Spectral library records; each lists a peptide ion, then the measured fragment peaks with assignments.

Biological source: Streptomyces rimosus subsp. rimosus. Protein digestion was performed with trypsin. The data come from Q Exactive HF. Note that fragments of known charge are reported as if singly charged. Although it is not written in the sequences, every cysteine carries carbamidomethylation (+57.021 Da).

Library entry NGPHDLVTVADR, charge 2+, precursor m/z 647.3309
1293.673 -- 1000
888.480 -- 575 "y8"
1276.632 -- 570
1121.592 -- 541
1025.541 -- 455 "y9"
175.119 -- 354 "y1"
773.454 -- 299 "y7"
660.370 -- 280 "y6"
1259.609 -- 244
1179.615 -- 181 "y11"
110.072 -- 168 "immonium H"
1189.599 -- 146
504.186 -- 121 "b5-NH3"
235.120 -- 98 "internal-PH"
629.813 -- 96
347.230 -- 93
1035.523 -- 80
269.125 -- 77 "b3"
1274.650 -- 71
521.210 -- 71 "b5"
129.103 -- 68
634.295 -- 59 "b6"
617.270 -- 53 "b6-NH3"
378.189 -- 50 "a4"
361.165 -- 49
370.217 -- 48
461.307 -- 48
406.185 -- 48 "b4"
147.113 -- 47
389.157 -- 46 "b4-NH3"
260.197 -- 45
733.365 -- 44 "b7"
460.248 -- 42 "y4"
344.156 -- 41 "y3-NH3"
253.094 -- 41 "internal-HD"
172.072 -- 39 "b2"
572.801 -- 39
207.125 -- 39 "internal-PH-CO"
350.148 -- 38 "internal-PHD"
274.130 -- 37
716.337 -- 36 "b7-NH3"
251.114 -- 34 "b3-H2O"
487.159 -- 34
915.522 -- 34
158.093 -- 33 "y1-NH3"
166.062 -- 32
400.233 -- 30
282.181 -- 30
252.098 -- 30 "b3-NH3"
407.164 -- 30
606.298 -- 29 "a6"
369.214 -- 29
302.127 -- 28
817.404 -- 27
953.483 -- 27
704.331 -- 27
273.121 -- 26 "y2-NH3"
629.419 -- 25
201.124 -- 25 "internal-VT"
1104.585 -- 25 "y10-H2O"
224.104 -- 24
385.190 -- 24
290.148 -- 23 "y2"
292.141 -- 23 "internal-GPH"
How sure: secure, 99%

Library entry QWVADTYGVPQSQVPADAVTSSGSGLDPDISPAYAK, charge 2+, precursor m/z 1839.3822
961.501 -- 1000 "y9"
2658.271 -- 627 "y27"
2119.028 -- 588 "y22"
540.280 -- 254 "internal-PQSQV"
549.306 -- 252 "y5"
636.338 -- 228 "y6"
1020.481 -- 197 "b9"
1665.802 -- 169 "y17"
1002.467 -- 153 "b9-H2O"
1697.809 -- 144
1835.906 -- 141 "y19"
1076.533 -- 133 "y10"
1158.531 -- 125
921.413 -- 124 "b8"
749.421 -- 123 "y7"
904.390 -- 121 "b8-NH3"
684.302 -- 99 "b6-NH3"
2121.011 -- 99
1390.688 -- 98 "y14"
1477.724 -- 97 "y15"
1564.752 -- 86 "y16"
441.210 -- 82 "internal-PQSQ"
1246.627 -- 78 "y12"
414.215 -- 66 "b3"
397.188 -- 64 "b3-NH3"
903.401 -- 62 "b8-H2O"
823.396 -- 55
607.276 -- 55
666.291 -- 54
829.353 -- 54
815.395 -- 51
993.507 -- 49
2432.158 -- 47 "b24"
315.144 -- 47 "b2"
2218.097 -- 47 "y23"
875.413 -- 46
1559.742 -- 44 "b14"
1449.745 -- 44
1333.662 -- 43 "y13"
735.339 -- 42
1679.785 -- 42
1541.732 -- 39 "b14-H2O"
381.215 -- 39 "y3"
864.414 -- 37
2101.008 -- 37 "y22-H2O"
582.269 -- 37 "b5-H2O"
2641.253 -- 35 "y27-NH3"
523.257 -- 35
706.344 -- 35
512.287 -- 33
287.149 -- 31 "a2"
600.280 -- 30 "b5"
992.487 -- 30 "a9"
1448.794 -- 29
834.409 -- 29
846.383 -- 28 "b7-H2O"
894.428 -- 27
976.467 -- 27
1483.703 -- 26
423.200 -- 26
975.477 -- 25
717.328 -- 25
313.151 -- 25 "internal-PQS"
468.227 -- 25 "b4-NH3"
How sure: secure, 99%

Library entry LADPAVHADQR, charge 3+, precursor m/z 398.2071
86.097 -- 1000 "immonium L/I"
538.264 -- 358
129.103 -- 319
110.072 -- 291 "immonium H"
147.114 -- 290
84.082 -- 274
303.179 -- 245 "y2"
196.145 -- 210
130.087 -- 203
157.134 -- 198 "a2"
570.376 -- 189
225.099 -- 179
224.140 -- 171
260.198 -- 144
893.465 -- 139 "y8"
175.120 -- 133 "y1"
626.302 -- 133 "y5"
169.098 -- 117
352.199 -- 92
120.082 -- 91
84.045 -- 82 "immonium Q-NH3"
101.072 -- 75 "immonium Q"
191.081 -- 73
725.371 -- 72 "y6"
707.434 -- 68
185.129 -- 64 "b2"
510.269 -- 64
489.244 -- 59 "y4"
433.231 -- 57
112.087 -- 57 "immonium R-NH3"
457.289 -- 54
377.716 -- 54
370.189 -- 53
409.220 -- 53
284.125 -- 51 "internal-ADP"
497.263 -- 50
313.655 -- 47 "y5++"
623.348 -- 47
331.515 -- 47
136.075 -- 46
651.347 -- 45
197.104 -- 44
83.061 -- 44
541.294 -- 43
574.323 -- 41
102.056 -- 40
141.103 -- 37
158.093 -- 37 "y1-NH3"
380.204 -- 36
557.297 -- 36
591.289 -- 36 "internal-PAVHAD"
283.118 -- 36
251.150 -- 35
244.167 -- 34
324.131 -- 33 "internal-HAD"
796.403 -- 33 "y7"
442.279 -- 33
249.098 -- 32
185.165 -- 31
115.087 -- 31
128.082 -- 30
338.183 -- 30
682.317 -- 29
315.204 -- 29
How sure: secure, 99%

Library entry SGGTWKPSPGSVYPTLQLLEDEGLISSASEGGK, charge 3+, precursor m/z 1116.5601
1304.631 -- 1000 "b13"
722.332 -- 916 "y8"
1335.639 -- 849
1378.641 -- 765 "y14"
1491.722 -- 593 "y15"
835.416 -- 568 "y9"
1141.565 -- 541 "b12"
1005.524 -- 498 "y11"
1249.596 -- 486 "y13"
635.301 -- 409 "y7"
618.366 -- 352
440.252 -- 301 "internal-PTLQ"
2003.026 -- 269
477.233 -- 266 "y5"
1604.805 -- 258 "y16"
1134.567 -- 250 "y12"
816.426 -- 225
1743.874 -- 207 "b17"
261.156 -- 207 "y3"
2044.046 -- 205 "y20"
548.270 -- 197 "y6"
1113.569 -- 195 "a12"
948.500 -- 186 "y10"
1238.586 -- 152
1360.633 -- 148 "y14-H2O"
1616.815 -- 143
801.393 -- 142 "b8"
1024.491 -- 134 "b11-H2O"
688.328 -- 132
471.198 -- 120 "b5-H2O"
1286.627 -- 119 "b13-H2O"
1042.502 -- 118 "b11"
1127.582 -- 117
1597.812 -- 116 "b16-H2O"
1071.512 -- 115
489.210 -- 113 "b5"
390.200 -- 111 "y4"
617.305 -- 108 "b6"
1615.830 -- 105 "b16"
1147.557 -- 105
553.337 -- 104 "internal-PTLQL"
312.189 -- 102
771.404 -- 101
1408.695 -- 98
943.478 -- 96
1564.777 -- 94
242.151 -- 91 "internal-LQ"
1372.690 -- 89
653.374 -- 88
1148.594 -- 87
929.479 -- 86
1120.562 -- 84
1502.722 -- 84 "b15"
1716.829 -- 83
910.492 -- 81
1073.550 -- 79
603.317 -- 77
1483.700 -- 77
955.479 -- 76
1506.772 -- 74
937.425 -- 74
294.182 -- 73
1602.934 -- 72
1045.560 -- 72
How sure: secure, 99%

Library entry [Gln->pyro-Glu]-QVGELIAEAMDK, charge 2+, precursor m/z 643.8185
187.072 -- 1000 "internal-GE"
664.298 -- 715 "y6"
397.172 -- 520 "b4"
777.382 -- 437 "y7"
464.215 -- 250 "y4"
890.466 -- 232 "y8"
300.156 -- 226 "internal-GEL"
262.140 -- 220 "y2"
102.056 -- 196 "immonium E"
393.181 -- 161 "y3"
510.257 -- 154 "b5"
593.261 -- 146 "y5"
272.125 -- 137 "internal-AEA"
369.178 -- 107 "a4"
170.045 -- 102
147.113 -- 83 "y1"
183.113 -- 79 "a2"
254.151 -- 75
211.108 -- 71 "b2"
201.087 -- 71 "internal-AE"
385.207 -- 61 "internal-IAEA"
129.103 -- 57 "y1-H2O"
482.262 -- 56 "a5"
199.181 -- 54 "internal-LI-CO"
268.130 -- 47 "b3"
314.171 -- 41 "internal-IAE"
130.050 -- 41
159.077 -- 40 "internal-GE-CO"
518.193 -- 40
318.112 -- 39 "internal-AMD"
575.250 -- 37 "y5-H2O"
243.134 -- 36 "internal-EL"
185.129 -- 36 "internal-IA"
244.130 -- 32 "y2-H2O"
130.087 -- 28 "y1-NH3"
492.246 -- 28 "b5-H2O"
403.165 -- 27 "internal-AEAM"
623.339 -- 27 "b6"
175.119 -- 27
186.088 -- 24
120.081 -- 24
227.176 -- 22 "internal-LI"
240.135 -- 21 "a3"
375.170 -- 21 "y3-H2O"
447.155 -- 19 "internal-EAMD"
226.119 -- 19
104.053 -- 17 "immonium M"
615.354 -- 17
141.066 -- 17
516.250 -- 16
631.275 -- 16
559.358 -- 16
588.328 -- 16
879.496 -- 15
498.293 -- 15
945.516 -- 15
628.277 -- 14
197.129 -- 14
286.141 -- 13 "internal-VGE"
247.075 -- 13 "internal-MD"
327.168 -- 13
687.418 -- 13
367.235 -- 13
157.134 -- 12 "internal-IA-CO"
How sure: secure, 99%

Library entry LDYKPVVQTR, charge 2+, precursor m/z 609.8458
366.178 -- 1000
267.109 -- 724
699.415 -- 509 "y6"
129.103 -- 362
249.099 -- 302
348.167 -- 261
479.263 -- 184
136.076 -- 122 "immonium Y"
86.097 -- 114 "immonium L/I"
213.160 -- 107
110.072 -- 88
292.166 -- 69
175.119 -- 65 "y1"
461.252 -- 63
592.350 -- 59
378.215 -- 56
815.468 -- 53 "b7"
185.165 -- 53
827.511 -- 51 "y7"
186.124 -- 51
229.118 -- 43 "b2"
221.104 -- 39
497.216 -- 35
451.268 -- 33
120.081 -- 32
645.334 -- 32
147.113 -- 31
320.172 -- 30
237.136 -- 28
159.113 -- 26
250.082 -- 25
269.105 -- 25
201.124 -- 24 "a2"
481.317 -- 23
1201.619 -- 23
433.259 -- 22
173.129 -- 22
814.466 -- 21
187.110 -- 21
355.071 -- 20
187.144 -- 19
191.094 -- 19
239.114 -- 19
402.271 -- 18
489.240 -- 18
1019.494 -- 16
344.255 -- 16
942.479 -- 15
155.082 -- 14
158.092 -- 14 "y1-NH3"
228.135 -- 13
503.297 -- 13 "y4"
166.061 -- 13
1032.563 -- 13
191.118 -- 12
1006.458 -- 12
299.171 -- 12
602.363 -- 12 "y5"
130.087 -- 12
245.187 -- 11
226.119 -- 11
843.412 -- 11
682.397 -- 10
197.128 -- 10
How sure: secure, 99%